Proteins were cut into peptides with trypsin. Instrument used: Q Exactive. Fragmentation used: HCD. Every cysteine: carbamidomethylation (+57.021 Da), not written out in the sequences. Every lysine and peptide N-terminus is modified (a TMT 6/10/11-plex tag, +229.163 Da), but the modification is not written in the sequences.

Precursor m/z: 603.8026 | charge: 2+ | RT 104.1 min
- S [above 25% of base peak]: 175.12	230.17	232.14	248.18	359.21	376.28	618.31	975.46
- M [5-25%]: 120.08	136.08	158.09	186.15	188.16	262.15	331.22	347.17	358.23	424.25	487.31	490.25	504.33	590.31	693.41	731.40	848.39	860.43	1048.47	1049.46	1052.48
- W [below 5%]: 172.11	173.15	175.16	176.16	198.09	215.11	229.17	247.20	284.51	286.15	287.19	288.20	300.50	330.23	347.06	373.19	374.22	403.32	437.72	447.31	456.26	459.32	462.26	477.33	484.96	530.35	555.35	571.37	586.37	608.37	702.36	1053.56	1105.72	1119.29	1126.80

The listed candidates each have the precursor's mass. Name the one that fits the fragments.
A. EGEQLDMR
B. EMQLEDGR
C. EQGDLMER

B; EMQLEDGR.

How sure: 99%
Annotation: 175.12: y1 +R; 232.14: y2 +G; 347.17: y3 +D; 848.39: y7; 359.21: b1 +E; 490.25: b2 +M; 618.31: b3 +Q; 731.40: b4 +L; 860.43: b5 +E; 975.46: b6 +D; 158.09: y1-NH3; 215.11: y2-NH3; 331.22: a1; 462.26: a2; 590.31: a3; 373.19: internal MQL; 230.17: whole tag